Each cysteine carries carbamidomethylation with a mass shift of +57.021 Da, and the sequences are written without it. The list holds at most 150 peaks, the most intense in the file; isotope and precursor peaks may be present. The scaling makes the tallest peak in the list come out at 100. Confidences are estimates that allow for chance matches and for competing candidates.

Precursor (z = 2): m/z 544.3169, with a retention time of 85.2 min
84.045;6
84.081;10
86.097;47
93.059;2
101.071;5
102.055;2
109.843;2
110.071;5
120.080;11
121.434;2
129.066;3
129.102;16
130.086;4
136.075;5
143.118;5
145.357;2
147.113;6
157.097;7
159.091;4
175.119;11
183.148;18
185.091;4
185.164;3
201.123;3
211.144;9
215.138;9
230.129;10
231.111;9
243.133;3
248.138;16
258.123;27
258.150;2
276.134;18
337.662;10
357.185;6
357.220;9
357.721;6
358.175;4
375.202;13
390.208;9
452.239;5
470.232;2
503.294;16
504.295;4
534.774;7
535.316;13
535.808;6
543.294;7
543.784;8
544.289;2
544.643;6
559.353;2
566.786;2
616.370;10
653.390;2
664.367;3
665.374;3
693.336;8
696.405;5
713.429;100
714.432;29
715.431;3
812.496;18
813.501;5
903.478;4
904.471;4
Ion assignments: 84.045 = immonium Q-NH3, 86.097 = immonium L/I, 101.071 = a1, 120.080 = immonium F, 175.119 = y1, 183.148 = int. PL-CO, 201.123 = int. LS, 211.144 = int. PL, 248.138 = a2, 258.123 = b2-H2O, 276.134 = b2, 357.220 = y6++, 357.721 = y6++ isotope, 358.175 = b3-NH3, 375.202 = b3, 390.208 = y3, 503.294 = y4, 504.295 = y4 isotope, 696.405 = y6-NH3, 713.429 = y6, 714.432 = y6 isotope, 715.431 = y6 2nd isotope, 812.496 = y7, 813.501 = y7 isotope
Suggested sequence: QFVPLLSQR
Conf.: high
Mods: none
Formula: C50H82N14O13
Theoretical neutral mass: 1086.6186 Da
Matched intensity: 63%
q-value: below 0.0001
Source protein: Enolase superfamily enzyme (BATR1942_03120, A0ABM5LUH9)
Location: 247-255
Taxon: Bacillus atrophaeus
Precursor neutral mass: 1086.619 Da
Order not shown by the fragments: Q1-F2, P4-L5, S7-Q8

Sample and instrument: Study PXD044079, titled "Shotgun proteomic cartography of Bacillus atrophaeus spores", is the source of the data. Material from Bacillus atrophaeus ATCC 9372 was analysed. Digested with trypsin. MS/MS acquired on Q Exactive HF.